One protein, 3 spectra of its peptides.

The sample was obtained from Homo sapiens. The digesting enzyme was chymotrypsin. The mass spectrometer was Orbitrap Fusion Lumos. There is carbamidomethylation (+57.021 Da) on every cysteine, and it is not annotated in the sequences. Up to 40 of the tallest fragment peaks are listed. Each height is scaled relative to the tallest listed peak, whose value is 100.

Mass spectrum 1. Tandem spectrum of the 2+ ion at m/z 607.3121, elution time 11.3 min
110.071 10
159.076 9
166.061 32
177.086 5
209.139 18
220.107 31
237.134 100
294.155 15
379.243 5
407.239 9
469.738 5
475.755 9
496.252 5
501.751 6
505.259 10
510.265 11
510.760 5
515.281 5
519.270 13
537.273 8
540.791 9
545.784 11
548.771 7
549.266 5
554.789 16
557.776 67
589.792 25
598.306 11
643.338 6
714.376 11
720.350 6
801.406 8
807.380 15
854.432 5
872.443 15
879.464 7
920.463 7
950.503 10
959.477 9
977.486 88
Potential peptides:
#1 VHGLSKEQASAS - 0.99
What each peak is: b2 = 237.13, y10 = 977.49, y11²⁺ = 557.78, a2 = 209.14, b11²⁺ = 554.79, b3 = 294.16, y8 = 807.38, b10²⁺ = 519.27, b11-H2O²⁺ = 545.78, b10-H2O²⁺ = 510.27, precursor-H2O²⁺ = 598.31, Imm-H = 110.07, b9 = 950.50, y2-H2O = 159.08, b9²⁺ = 475.76, y10-H2O = 959.48, b4 = 407.24, y11-H2O²⁺ = 548.77, y9 = 920.46, b8 = 879.46, y7 = 720.35, y2 = 177.09, b10-NH3²⁺ = 510.76, a4 = 379.24, y11-NH3²⁺ = 549.27

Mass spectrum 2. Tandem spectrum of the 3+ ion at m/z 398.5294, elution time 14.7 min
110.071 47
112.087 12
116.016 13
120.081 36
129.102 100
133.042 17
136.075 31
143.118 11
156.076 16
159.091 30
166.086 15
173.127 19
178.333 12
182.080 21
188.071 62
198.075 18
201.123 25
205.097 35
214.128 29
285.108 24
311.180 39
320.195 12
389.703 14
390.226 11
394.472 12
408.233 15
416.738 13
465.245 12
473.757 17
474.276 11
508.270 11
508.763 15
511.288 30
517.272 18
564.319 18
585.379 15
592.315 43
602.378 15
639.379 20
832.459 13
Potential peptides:
#1 CSNTEKRLW - 0.99
What each peak is: y1 = 205.10, Imm-W = 159.09, y8²⁺ = 517.27, a1 = 133.04, y7²⁺ = 473.76, y8-NH3²⁺ = 508.76, y4 = 602.38, y6²⁺ = 416.74, y6 = 832.46, Imm-R-NH3 = 112.09, y7-NH3²⁺ = 465.25, y3 = 474.28, y8-H2O²⁺ = 508.27

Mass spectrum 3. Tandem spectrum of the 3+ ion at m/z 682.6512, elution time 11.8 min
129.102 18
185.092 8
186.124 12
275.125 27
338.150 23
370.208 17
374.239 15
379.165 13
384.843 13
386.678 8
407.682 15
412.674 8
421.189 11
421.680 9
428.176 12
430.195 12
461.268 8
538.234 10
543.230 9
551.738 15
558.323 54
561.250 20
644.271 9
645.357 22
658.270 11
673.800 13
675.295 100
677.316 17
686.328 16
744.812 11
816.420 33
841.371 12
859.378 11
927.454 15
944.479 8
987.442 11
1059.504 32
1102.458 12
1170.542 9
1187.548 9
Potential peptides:
#1 HHGTQNPSQDQGNSPSGKGL - 0.99
What each peak is: b6 = 675.30, y6 = 558.32, y9 = 816.42, y11 = 1059.50, b2 = 275.13, b6²⁺ = 338.15, y7 = 645.36, b5 = 561.25, y14-H2O²⁺ = 677.32, internal PSGK = 370.21, y14²⁺ = 686.33, y10-NH3 = 927.45, y4 = 374.24, b10²⁺ = 551.74, internal GK = 186.12, b10 = 1102.46, b8-H2O = 841.37, b8²⁺ = 430.20, internal PSQD = 428.18, b14²⁺ = 744.81, b6-NH3 = 658.27, b9 = 987.44, b8-H2O²⁺ = 421.19, b8 = 859.38, y12 = 1187.55, y12-NH3 = 1170.54, b8-NH3²⁺ = 421.68, b12²⁺ = 644.27, b10-NH3²⁺ = 543.23, internal PS = 185.09, y10 = 944.48, b7²⁺ = 386.68, y5 = 461.27

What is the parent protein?
Semenogelin-2 (SEMG2, Q02383).

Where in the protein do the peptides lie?
HHGTQNPSQDQGNSPSGKGL (136-155), CSNTEKRLW (159-167), VHGLSKEQASAS (168-179).

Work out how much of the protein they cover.
The covered part amounts to 41 of 582 residues (7%).